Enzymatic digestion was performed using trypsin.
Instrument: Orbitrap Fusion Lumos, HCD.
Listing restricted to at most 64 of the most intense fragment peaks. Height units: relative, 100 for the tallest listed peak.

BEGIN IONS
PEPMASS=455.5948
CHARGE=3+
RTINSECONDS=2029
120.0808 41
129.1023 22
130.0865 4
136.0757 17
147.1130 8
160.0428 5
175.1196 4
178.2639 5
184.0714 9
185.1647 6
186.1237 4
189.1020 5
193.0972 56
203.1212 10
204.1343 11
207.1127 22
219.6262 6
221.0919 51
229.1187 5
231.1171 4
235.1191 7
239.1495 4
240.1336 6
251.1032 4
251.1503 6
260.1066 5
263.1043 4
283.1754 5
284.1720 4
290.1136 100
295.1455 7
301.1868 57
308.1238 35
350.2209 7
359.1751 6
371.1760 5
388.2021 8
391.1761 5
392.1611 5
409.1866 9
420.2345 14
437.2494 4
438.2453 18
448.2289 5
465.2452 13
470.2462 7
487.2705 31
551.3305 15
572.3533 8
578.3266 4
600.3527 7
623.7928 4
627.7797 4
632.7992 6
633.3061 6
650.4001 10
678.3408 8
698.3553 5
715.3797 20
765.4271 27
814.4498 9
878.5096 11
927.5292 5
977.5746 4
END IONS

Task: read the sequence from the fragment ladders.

The precursor m/z of 455.5948 at charge 3+ translates to a neutral mass of 1363.763 Da.

y ladder, read from the C-terminal end, beginning with water plus a proton (19.018):
y1 147.1130: +128.0952 = K
y2 204.1343: +57.0213 = G
y3 301.1868: +97.0525 = P
y4 438.2453: +137.0585 = H
y5 551.3305: +113.0852 = L/I
y6 650.4001: +99.0696 = V
y7 765.4271: +115.0270 = D
y8 878.5096: +113.0825 = L/I
y9 977.5746: +99.0650 = V
Delta (MH+ - last y): 387.20 = residues not identified by this step

b series | from N-terminus | start H+ (1.007):
b 388.2021: +387.1948 = residues not identified by this step
b 487.2705: +99.0684 = V
b 600.3527: +113.0822 = L/I
b 715.3797: +115.0270 = D
b 814.4498: +99.0701 = V
b 927.5292: +113.0794 = L/I

What the steps support is [387.1948 Da]VLDVLHPGK; they leave the rest open. L stands for leucine or isoleucine, which have the same mass.

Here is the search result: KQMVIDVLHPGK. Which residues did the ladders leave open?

KQM weighs 387.194, for the gap of 387.1948.
Calculated mass 1363.765 Da; observed 1363.763 Da.

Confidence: 99%
Marked peaks: 147.11 (y1) | 204.13 (y2) | 301.19 (y3) | 438.25 (y4) | 219.63 (y4++) | 551.33 (y5) | 650.40 (y6) | 765.43 (y7) | 878.51 (y8) | 977.57 (y9) | 388.20 (b3) | 487.27 (b4) | 600.35 (b5) | 715.38 (b6) | 814.45 (b7) | 927.53 (b8) | 129.10 (y1-H2O) | 130.09 (y1-NH3) | 186.12 (y2-H2O) | 283.18 (y3-H2O) | 420.23 (y4-H2O) | 239.15 (b2-H2O) | 240.13 (b2-NH3) | 120.08 (b2-H2O++) | 371.18 (b3-NH3) | 470.25 (b4-NH3) | 698.36 (b6-NH3) | 350.22 (internal-VLH) | 359.18 (internal-QMV) | 465.25 (internal-DVLH)